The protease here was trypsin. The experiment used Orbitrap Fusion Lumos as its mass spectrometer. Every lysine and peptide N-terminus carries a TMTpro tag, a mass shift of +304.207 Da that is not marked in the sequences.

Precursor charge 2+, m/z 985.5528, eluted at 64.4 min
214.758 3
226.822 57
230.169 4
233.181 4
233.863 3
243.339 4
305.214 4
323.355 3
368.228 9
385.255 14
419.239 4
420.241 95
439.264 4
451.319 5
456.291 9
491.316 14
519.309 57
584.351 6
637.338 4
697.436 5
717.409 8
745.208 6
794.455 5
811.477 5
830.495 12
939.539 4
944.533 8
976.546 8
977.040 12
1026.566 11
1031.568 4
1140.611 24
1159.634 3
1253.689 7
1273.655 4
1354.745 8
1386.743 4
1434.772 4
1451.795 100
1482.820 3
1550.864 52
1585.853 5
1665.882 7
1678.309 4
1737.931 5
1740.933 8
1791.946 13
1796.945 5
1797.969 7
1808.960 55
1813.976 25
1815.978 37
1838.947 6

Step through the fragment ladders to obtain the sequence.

Neutral mass 1969.091 Da (precursor m/z 985.5528, 2+).

y series, read from the C-terminus, starting from water plus a proton (19.018):
y? 385.255: +366.237 = an open gap
y? 456.291: +71.036 = A
y? 584.351: +128.060 = Q
y? 697.436: +113.085 = L/I
y? 811.477: +114.041 = N
y? 939.539: +128.062 = Q
y? 1026.566: +87.027 = S
y? 1140.611: +114.045 = N
y? 1253.689: +113.078 = L/I
y? 1354.745: +101.056 = T
y? 1451.795: +97.050 = P
y? 1550.864: +99.069 = V
What remains between the final y ion and the whole peptide (MH+)? 419.23 = D with the terminal +304.21

b series | from N-terminus | start H+ (1.007):
b1 420.241: +419.234 = D with the terminal +304.21
b2 519.309: +99.068 = V
b4 717.409: +198.100 = perhaps P + T (order unknown)
b5 830.495: +113.086 = L/I
b6 944.533: +114.038 = N
b7 1031.568: +87.035 = S
b8 1159.634: +128.066 = Q
b10 1386.743: +227.109 = perhaps L/I + N, or Q + V (order unknown)
b12 1585.853: +199.110 = perhaps A + Q (order unknown)
From the end of the b ladder to the whole peptide (MH+, less water): 366.23 = an open gap

That gives DVPTLNSQNLQA<366.237>; these steps do not settle the rest. Any L could be I.

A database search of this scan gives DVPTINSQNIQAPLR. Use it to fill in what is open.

PLR weighs 366.238, for the gap of 366.237.
Peptide mass: 1969.092 Da (calculated).

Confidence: near certain
What each peak is: 305.214 [whole tag] | 368.228 [y3-17] | 385.255 [y3] | 420.241 [b1] | 439.264 [y4-17] | 456.291 [y4] | 491.316 [a2] | 519.309 [b2] | 584.351 [y5] | 697.436 [y6] | 717.409 [b4] | 794.455 [y7-17] | 811.477 [y7] | 830.495 [b5] | 939.539 [y8] | 944.533 [b6] | 976.546 [prec-18^2] | 977.040 [prec-17^2] | 1026.566 [y9] | 1031.568 [b7] | 1140.611 [y10] | 1159.634 [b8] | 1253.689 [y11] | 1354.745 [y12] | 1386.743 [b10] | 1434.772 [y13-17] | 1451.795 [y13] | 1550.864 [y14] | 1585.853 [b12] | 1665.882 [b13-17]